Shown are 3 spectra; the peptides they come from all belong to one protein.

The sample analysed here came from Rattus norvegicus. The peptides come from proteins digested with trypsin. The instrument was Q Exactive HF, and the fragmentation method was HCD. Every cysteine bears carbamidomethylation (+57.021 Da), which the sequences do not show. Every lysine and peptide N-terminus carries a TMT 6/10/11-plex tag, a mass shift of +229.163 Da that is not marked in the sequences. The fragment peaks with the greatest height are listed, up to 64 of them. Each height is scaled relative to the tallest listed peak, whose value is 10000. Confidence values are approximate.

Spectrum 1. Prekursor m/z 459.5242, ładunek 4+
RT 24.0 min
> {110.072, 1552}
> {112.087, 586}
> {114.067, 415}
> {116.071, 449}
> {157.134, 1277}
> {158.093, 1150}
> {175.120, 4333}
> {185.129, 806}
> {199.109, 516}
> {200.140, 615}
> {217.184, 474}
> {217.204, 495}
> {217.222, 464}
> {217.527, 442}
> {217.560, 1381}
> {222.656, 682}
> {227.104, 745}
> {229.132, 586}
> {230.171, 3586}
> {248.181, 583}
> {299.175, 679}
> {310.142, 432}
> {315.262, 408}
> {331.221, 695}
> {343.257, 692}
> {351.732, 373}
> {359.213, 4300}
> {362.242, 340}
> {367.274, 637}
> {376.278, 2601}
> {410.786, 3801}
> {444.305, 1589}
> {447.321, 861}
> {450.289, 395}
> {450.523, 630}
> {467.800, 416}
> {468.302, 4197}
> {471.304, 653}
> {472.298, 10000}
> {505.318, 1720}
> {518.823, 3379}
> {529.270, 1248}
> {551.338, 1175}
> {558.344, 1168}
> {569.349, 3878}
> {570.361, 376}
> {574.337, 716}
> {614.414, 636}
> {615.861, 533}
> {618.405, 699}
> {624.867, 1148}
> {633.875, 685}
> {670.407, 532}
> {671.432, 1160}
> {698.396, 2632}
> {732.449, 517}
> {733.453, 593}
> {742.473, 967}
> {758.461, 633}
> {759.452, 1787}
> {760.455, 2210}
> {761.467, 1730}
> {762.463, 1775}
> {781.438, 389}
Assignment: EIPETTDSKK [very strong]
Peak assignments:
m/z 199.109: int(PE-CO)
m/z 227.104: int(PE)
m/z 230.171: cleaved tag
m/z 331.221: a1
m/z 359.213: b1
m/z 367.274: y2++
m/z 376.278: y1
m/z 410.786: y3++
m/z 444.305: a2
m/z 468.302: y4++
m/z 472.298: b2
m/z 518.823: y5++
m/z 551.338: b3-H2O
m/z 569.349: b3
m/z 624.867: y7-H2O++
m/z 633.875: y7++
m/z 698.396: b4
m/z 781.438: b5-H2O

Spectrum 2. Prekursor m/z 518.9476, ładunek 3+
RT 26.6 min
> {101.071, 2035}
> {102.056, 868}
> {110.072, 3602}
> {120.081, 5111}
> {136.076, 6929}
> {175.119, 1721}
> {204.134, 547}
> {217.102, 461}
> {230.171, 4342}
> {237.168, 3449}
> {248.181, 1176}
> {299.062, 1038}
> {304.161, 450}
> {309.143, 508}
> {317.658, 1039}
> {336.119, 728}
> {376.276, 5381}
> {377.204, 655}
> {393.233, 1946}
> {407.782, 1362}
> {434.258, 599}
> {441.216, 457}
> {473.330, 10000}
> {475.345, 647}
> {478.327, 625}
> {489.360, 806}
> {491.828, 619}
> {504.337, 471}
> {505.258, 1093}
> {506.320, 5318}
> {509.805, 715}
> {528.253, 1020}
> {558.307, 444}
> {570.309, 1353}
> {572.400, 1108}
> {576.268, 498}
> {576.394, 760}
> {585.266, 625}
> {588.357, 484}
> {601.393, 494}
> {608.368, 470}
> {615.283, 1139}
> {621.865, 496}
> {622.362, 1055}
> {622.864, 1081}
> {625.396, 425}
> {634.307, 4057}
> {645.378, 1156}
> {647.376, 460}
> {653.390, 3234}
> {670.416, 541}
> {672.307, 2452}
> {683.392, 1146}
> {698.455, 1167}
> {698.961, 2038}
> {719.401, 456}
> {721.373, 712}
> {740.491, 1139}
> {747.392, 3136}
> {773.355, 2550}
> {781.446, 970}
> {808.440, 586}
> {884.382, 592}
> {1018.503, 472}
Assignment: M(+15.99)QELYGDPK [very strong]
Peak assignments:
m/z 101.071: immonium Q
m/z 102.056: immonium E
m/z 136.076: immonium Y
m/z 230.171: cleaved tag
m/z 237.168: y2++
m/z 336.119: int(YGD)
m/z 376.276: y1
m/z 377.204: b1
m/z 473.330: y2
m/z 570.309: b3-CH4SO
m/z 588.357: y3
m/z 634.307: b3
m/z 645.378: y4
m/z 683.392: b4-CH4SO
m/z 719.401: a4
m/z 747.392: b4
m/z 808.440: y5
m/z 1018.503: b7-CH4SO
Likely co-fragmented peptide: YLFQTGSSHER (3+, m/z 518.60): y1 175.119, y2 304.161, b2 506.320, y4 528.253, y5 615.283, b3 653.390, y6 672.307, y7 773.355, b4 781.446

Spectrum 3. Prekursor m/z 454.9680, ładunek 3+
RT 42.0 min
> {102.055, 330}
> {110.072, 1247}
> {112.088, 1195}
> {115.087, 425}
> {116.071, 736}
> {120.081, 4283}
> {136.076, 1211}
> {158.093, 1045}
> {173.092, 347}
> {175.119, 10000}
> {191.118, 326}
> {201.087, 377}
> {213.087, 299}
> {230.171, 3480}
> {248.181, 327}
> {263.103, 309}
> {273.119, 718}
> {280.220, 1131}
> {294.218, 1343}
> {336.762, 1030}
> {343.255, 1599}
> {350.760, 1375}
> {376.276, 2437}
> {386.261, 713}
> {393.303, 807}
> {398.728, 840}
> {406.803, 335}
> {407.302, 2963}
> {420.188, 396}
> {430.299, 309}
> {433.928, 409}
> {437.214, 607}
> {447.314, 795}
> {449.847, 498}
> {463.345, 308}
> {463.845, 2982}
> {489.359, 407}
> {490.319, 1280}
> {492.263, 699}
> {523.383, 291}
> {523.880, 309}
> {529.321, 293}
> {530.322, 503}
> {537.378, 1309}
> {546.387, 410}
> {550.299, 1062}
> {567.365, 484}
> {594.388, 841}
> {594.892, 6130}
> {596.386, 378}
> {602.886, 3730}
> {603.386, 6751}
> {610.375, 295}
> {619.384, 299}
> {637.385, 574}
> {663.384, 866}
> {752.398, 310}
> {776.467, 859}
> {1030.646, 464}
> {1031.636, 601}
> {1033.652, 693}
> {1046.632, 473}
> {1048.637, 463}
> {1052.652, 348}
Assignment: KLLLFDR [very strong]
Peak assignments:
m/z 112.088: immonium R-NH3
m/z 120.081: immonium F
m/z 158.093: y1-NH3
m/z 175.119: y1
m/z 230.171: cleaved tag
m/z 263.103: int(FD)
m/z 273.119: y2-NH3
m/z 294.218: b1++
m/z 350.760: b2++
m/z 407.302: b3++
m/z 420.188: y3-NH3
m/z 437.214: y3
m/z 463.845: b4++
m/z 537.378: b5++
m/z 550.299: y4
m/z 594.892: b6++
m/z 663.384: y5
m/z 776.467: y6

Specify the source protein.
17S U2 SnRNP complex component HTATSF1 (Htatsf1, A6KSQ2).

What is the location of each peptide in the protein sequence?
MQELYGDPK (18-26), EIPETTDSKK (104-113), KLLLFDR (303-309).

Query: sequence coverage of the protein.
26 of 776 residues covered (3%).